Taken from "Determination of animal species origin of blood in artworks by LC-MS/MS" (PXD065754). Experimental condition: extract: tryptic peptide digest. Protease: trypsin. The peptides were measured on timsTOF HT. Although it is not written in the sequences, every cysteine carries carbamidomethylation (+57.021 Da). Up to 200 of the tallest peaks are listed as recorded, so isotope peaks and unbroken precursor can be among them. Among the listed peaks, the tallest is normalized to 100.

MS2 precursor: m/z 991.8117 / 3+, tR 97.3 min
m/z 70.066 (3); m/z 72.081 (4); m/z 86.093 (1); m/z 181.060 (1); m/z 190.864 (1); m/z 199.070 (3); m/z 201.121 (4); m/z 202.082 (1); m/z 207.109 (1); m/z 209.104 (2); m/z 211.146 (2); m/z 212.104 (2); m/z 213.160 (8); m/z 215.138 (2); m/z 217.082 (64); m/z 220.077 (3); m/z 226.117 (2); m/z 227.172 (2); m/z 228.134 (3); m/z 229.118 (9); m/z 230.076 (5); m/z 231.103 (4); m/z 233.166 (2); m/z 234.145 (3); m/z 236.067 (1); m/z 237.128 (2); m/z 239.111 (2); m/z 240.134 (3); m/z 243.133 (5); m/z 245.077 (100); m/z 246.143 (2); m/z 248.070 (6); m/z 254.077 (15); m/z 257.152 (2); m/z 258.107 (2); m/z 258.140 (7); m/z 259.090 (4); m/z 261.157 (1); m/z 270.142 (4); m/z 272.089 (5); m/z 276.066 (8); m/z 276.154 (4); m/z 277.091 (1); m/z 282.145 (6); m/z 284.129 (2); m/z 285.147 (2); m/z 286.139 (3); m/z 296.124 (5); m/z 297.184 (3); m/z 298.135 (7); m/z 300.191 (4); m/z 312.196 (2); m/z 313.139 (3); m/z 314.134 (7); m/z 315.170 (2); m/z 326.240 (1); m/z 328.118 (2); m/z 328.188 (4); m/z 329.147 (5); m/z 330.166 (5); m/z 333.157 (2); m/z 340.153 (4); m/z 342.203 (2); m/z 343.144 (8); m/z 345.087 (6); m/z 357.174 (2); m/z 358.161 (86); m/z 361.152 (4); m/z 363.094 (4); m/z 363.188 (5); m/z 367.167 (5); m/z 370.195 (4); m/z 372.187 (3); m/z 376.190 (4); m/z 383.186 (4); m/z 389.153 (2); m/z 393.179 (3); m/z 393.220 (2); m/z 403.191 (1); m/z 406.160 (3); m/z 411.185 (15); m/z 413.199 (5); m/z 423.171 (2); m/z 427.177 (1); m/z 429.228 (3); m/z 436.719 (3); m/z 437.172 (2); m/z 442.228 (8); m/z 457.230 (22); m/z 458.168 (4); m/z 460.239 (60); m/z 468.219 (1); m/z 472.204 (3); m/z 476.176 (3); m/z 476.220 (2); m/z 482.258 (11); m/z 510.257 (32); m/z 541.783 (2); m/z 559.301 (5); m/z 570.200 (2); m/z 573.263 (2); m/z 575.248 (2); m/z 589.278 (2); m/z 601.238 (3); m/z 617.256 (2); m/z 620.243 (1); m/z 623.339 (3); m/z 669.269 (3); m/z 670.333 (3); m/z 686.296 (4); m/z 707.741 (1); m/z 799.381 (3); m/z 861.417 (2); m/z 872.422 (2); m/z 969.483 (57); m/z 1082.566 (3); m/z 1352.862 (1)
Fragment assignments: {"276.154": "y_2", "363.188": "y_3", "460.239": "y_4", "559.301": "y_5", "872.422": "y_8", "436.719": "y_8++", "969.483": "y_9", "1082.566": "y_10", "541.783": "y_10++", "245.077": "b_2", "358.161": "b_3", "457.230": "b_4", "686.296": "b_6", "799.381": "b_7", "258.140": "y_2-H2O", "442.228": "y_4-H2O", "670.333": "y_6-H2O", "340.153": "b_3-H2O", "669.269": "b_6-NH3", "217.082": "a_2", "330.166": "a_3", "201.121": "int. SL", "202.082": "int. DN-CO", "213.160": "int. LV", "215.138": "int. EL-CO", "228.134": "int. NL", "229.118": "int. LD", "230.076": "int. DN", "233.166": "int. FL-CO", "243.133": "int. EL", "248.070": "int. CS", "259.090": "int. EE", "261.157": "int. FL", "282.145": "int. PPS", "296.124": "int. PSE-H2O", "300.191": "int. SLV", "314.134": "int. PSE", "326.240": "int. LVL", "329.147": "int. VDN", "342.203": "int. ELV", "343.144": "int. CSL-H2O", "345.087": "int. DCS-H2O", "357.174": "int. NLE", "361.152": "int. CSL", "363.094": "int. DCS", "406.160": "int. EEF", "411.185": "int. PPSE", "413.199": "int. PSEV", "472.204": "int. DNLE", "476.176": "int. LDCS", "510.257": "int. PPSEV", "70.066": "imm(P)", "72.081": "imm(V)"}
Likeliest peptide: DELVDNLEEFLDCSLVLPPSEVPSEK
Estimated confidence: probable
Calculated monoisotopic mass: 2972.4213 Da; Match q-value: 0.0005; Source protein: Anion exchange protein (SLC4A1, A0ABI7ZBZ1); Protein positions: 349-374; Protein's organism: Felis catus; Observed mass: 2972.413 Da; Stretches of unproven order: D1-E2, D5-N6, E8-V16, P19-E21, E25-K26